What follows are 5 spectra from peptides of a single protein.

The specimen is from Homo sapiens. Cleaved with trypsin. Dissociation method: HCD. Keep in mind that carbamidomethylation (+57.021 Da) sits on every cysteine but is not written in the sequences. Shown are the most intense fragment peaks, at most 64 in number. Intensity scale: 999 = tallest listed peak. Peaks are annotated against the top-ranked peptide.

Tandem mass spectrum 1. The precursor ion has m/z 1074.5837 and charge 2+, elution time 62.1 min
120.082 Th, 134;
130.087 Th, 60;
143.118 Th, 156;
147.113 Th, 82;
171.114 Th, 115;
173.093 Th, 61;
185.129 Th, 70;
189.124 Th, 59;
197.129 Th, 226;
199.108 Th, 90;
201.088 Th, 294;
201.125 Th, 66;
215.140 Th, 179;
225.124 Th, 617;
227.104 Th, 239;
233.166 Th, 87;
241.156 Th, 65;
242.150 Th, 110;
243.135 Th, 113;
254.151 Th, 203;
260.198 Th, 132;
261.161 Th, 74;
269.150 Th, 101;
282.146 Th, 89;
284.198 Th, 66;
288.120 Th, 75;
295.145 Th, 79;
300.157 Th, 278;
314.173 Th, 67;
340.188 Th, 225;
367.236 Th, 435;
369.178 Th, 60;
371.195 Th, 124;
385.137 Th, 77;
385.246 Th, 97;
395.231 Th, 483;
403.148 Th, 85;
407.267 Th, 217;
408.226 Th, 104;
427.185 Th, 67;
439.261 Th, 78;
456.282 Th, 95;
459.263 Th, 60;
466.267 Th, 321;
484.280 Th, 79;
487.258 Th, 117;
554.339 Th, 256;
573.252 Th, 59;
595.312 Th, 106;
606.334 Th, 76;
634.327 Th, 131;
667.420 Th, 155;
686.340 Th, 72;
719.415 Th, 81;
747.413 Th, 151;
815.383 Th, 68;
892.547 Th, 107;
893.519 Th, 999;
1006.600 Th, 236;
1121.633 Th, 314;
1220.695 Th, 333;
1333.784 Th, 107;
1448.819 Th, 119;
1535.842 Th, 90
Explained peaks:
y1 +K 147.113
y2 +L 260.198
y3 +F 407.267
y4 +F 554.339
y5 +L 667.420
y7 +PQ[Deamidated] 893.519
y8 +I 1006.600
y9 +D 1121.633
y10 +V 1220.695
y11 +I 1333.784
y12 +D 1448.819
y13 +S 1535.842
b2 +EL 243.135
b3 +G 300.157
b5 +LA 484.280
b8 +ESD 815.383
y1-NH3 130.087
b2-H2O 225.124
b3-H2O 282.146
b4-H2O 395.231
b5-H2O 466.267
b6-H2O 595.312
a2 215.140
a5 456.282
LG-CO internal 143.118
LG internal 171.114
AE-CO internal 173.093
LA internal 185.129
PQ[Deamidated]-CO internal 199.108
AE internal 201.088
PQ[Deamidated] internal 227.104
LF-CO internal 233.166
GLA internal 242.150
LF internal 261.161
LGL internal 284.198
AES internal 288.120
FF internal 295.145
LAE internal 314.173
IPQ[Deamidated] internal 340.188
GLAE internal 371.195
AESD internal 403.148
PQ[Deamidated]LF internal 487.258
PQ[Deamidated]LFF internal 634.327
PQ[Deamidated]LFFL internal 747.413
imm F 120.082
Suggested sequence: ELGLAESDIVDIPQ[Deamidated]LFFLK (99%)

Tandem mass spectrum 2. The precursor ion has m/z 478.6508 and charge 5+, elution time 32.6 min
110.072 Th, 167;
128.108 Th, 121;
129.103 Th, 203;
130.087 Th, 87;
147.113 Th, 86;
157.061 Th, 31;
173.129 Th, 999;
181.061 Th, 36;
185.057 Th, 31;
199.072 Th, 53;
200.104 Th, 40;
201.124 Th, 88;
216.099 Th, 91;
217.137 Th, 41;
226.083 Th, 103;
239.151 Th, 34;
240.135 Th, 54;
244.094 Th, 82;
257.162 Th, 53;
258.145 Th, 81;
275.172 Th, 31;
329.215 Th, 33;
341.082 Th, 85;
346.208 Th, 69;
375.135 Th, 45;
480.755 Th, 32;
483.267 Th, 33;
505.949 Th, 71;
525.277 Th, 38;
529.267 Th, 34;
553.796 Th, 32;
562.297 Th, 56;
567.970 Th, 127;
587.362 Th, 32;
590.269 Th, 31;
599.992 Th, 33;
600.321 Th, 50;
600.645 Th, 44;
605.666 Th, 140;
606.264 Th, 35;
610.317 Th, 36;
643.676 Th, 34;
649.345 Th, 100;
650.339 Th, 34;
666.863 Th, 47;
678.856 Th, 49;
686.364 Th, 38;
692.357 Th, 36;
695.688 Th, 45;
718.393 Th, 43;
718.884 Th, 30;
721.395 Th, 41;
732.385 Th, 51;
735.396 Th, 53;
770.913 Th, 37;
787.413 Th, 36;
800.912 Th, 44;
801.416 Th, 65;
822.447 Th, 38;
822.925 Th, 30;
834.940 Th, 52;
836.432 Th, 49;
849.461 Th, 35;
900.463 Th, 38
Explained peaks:
y1 +K 147.113
y2 +Q 275.172
y3 +A 346.208
y4 +H 483.267
y12^3 505.949
y14^3 +AD 567.970
y15^3 +L 605.666
y16^3 +M 649.345
y17^3 +E 692.357
b2 +SI 201.124
y1-H2O 129.103
y1-NH3 130.087
y2-H2O 257.162
y2-NH3 258.145
a2 173.129
AQ internal 200.104
NE-CO internal 216.099
NE-H2O internal 226.083
NE internal 244.094
NEM internal 375.135
imm H 110.072
Suggested sequence: SINEMLADRHLQRDNLHAQK (99%)

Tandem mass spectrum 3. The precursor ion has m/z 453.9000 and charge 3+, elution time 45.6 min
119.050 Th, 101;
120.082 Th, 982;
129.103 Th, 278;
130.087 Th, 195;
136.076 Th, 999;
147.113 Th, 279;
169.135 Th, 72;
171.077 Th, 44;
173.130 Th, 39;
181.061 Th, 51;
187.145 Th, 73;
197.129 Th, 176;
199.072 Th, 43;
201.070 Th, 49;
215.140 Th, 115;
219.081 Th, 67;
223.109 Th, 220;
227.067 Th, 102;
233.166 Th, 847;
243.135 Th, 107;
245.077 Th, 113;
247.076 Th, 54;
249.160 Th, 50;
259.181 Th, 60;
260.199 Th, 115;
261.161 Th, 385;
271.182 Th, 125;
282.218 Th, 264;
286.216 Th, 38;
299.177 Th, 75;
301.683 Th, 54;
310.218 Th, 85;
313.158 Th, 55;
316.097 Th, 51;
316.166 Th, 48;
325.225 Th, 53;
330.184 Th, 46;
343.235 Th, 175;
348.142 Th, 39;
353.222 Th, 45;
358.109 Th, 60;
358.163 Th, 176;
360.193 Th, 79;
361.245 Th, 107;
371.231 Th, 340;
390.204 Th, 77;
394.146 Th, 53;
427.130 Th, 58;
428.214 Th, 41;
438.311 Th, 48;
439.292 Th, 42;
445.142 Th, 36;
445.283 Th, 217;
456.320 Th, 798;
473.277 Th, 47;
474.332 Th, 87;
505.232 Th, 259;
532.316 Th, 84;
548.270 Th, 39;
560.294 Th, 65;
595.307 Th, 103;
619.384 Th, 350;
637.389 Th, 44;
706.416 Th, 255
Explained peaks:
y1 +K 147.113
y2 +L 260.199
y3 +T 361.245
y4 +L 474.332
y5 +Y 637.389
b2 +FL 261.161
b3 +E 390.204
b4 +D 505.232
y1-H2O 129.103
y1-NH3 130.087
y3-H2O 343.235
y4-H2O 456.320
y5-H2O 619.384
y6-H2O 706.416
a2 233.166
LT-CO internal 187.145
LT-H2O internal 197.129
MS-H2O internal 201.070
LT internal 215.140
MS internal 219.081
ED-H2O internal 227.067
LE internal 243.135
ED internal 245.077
DM internal 247.076
LED internal 358.163
imm F 120.082
imm Y 136.076
Suggested sequence: FLEDMSYLTLK (99%)

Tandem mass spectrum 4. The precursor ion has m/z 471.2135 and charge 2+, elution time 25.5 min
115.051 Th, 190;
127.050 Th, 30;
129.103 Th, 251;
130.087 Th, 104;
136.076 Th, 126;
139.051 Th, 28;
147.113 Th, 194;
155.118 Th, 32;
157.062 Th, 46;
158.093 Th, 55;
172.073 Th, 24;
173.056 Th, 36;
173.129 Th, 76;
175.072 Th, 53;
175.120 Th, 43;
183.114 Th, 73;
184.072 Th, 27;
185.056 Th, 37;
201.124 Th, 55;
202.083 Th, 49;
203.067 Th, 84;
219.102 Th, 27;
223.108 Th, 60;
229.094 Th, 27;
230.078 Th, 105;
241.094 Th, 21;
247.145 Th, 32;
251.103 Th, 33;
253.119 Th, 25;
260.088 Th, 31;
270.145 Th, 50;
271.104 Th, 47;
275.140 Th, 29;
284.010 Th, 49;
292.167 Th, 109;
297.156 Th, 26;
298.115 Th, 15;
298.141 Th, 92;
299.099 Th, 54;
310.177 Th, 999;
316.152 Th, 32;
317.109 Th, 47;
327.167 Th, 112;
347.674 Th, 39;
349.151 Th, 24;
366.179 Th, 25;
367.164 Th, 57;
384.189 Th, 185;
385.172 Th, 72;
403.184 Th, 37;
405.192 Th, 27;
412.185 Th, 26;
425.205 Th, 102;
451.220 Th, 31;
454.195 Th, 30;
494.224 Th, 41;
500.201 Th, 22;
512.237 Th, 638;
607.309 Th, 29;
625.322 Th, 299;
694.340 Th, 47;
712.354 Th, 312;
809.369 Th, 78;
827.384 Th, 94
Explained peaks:
y1 +K 147.113
y2 +Y 310.177
y3 +D 425.205
y4 +S 512.237
y5 +L 625.322
y6 +S 712.354
y7 +N[Deamidated] 827.384
b2 +GG 115.051
b3 +N[Deamidated] 230.078
b4 +S 317.109
y1-H2O 129.103
y1-NH3 130.087
y2-H2O 292.167
y4-H2O 494.224
y5-H2O 607.309
y6-H2O 694.340
y6-H2O^2 347.674
y7-H2O 809.369
y7-H2O^2 405.192
b4-H2O 299.099
b5-H2O 412.185
b6-NH3 500.201
a3 202.083
GN[Deamidated] internal 173.056
SL-CO internal 173.129
N[Deamidated]S-CO internal 175.072
SL-H2O internal 183.114
N[Deamidated]S-H2O internal 185.056
SL internal 201.124
N[Deamidated]S internal 203.067
GN[Deamidated]S internal 260.088
N[Deamidated]SL-H2O internal 298.141
N[Deamidated]SL internal 316.152
N[Deamidated]SLS internal 403.184
imm Y 136.076
Suggested sequence: GGN[Deamidated]SLSDYK (99%)

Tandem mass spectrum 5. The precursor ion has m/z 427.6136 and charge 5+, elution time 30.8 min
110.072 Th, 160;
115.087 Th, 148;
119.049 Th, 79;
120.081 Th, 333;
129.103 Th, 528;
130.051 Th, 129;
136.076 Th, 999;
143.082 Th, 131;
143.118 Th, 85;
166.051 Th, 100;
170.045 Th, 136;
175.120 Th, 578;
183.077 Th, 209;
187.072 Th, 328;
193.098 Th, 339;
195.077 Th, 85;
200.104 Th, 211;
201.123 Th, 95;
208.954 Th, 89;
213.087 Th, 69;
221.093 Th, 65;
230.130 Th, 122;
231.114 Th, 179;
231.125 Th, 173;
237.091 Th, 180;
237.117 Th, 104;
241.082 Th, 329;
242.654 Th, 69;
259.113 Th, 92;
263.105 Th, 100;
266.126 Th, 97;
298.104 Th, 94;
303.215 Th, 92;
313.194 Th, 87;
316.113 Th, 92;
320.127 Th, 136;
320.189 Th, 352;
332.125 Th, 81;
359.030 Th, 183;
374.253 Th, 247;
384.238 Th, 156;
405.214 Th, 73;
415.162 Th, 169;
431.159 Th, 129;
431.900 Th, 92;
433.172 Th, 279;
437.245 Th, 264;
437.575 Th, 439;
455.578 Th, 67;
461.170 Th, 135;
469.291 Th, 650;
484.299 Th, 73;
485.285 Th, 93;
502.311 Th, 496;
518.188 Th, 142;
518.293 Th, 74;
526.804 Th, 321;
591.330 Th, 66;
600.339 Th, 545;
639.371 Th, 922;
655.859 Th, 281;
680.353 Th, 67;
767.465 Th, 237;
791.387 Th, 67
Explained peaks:
y1 +R 175.120
y2 +K 303.215
y3 +A 374.253
y4 +Q 502.311
y5 +H 639.371
y5^2 320.189
y6 +K 767.465
y6^2 384.238
y8^2 +GL 469.291
y8^3 313.194
y9^2 +D 526.804
y10^2 +F 600.339
b3 +EEG 316.113
y4-H2O 484.299
y4-NH3 485.285
y9-NH3^2 518.293
y10-H2O^2 591.330
y11-NH3^2 655.859
b2-H2O 241.082
b3-H2O 298.104
b4-H2O 461.170
b5-H2O 518.188
AA-CO internal 115.087
AA internal 143.082
EG internal 187.072
GY-CO internal 193.098
AQ internal 200.104
GY internal 221.093
FD internal 263.105
HQ internal 266.126
FDG internal 320.127
imm H 110.072
imm F 120.081
imm Y 136.076
Suggested sequence: EEGYGEAAQFDGLKHQAKR (99%)

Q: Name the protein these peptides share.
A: Protein-arginine deiminase type-1 (PADI1, Q9ULC6).

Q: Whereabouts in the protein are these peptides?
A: GGNSLSDYK (218-226), FLEDMSYLTLK (321-331), EEGYGEAAQFDGLKHQAKR (507-525), SINEMLADRHLQRDNLHAQK (526-545), ELGLAESDIVDIPQLFFLK (557-575).

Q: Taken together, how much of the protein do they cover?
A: A total of 78 of 663 residues (12%).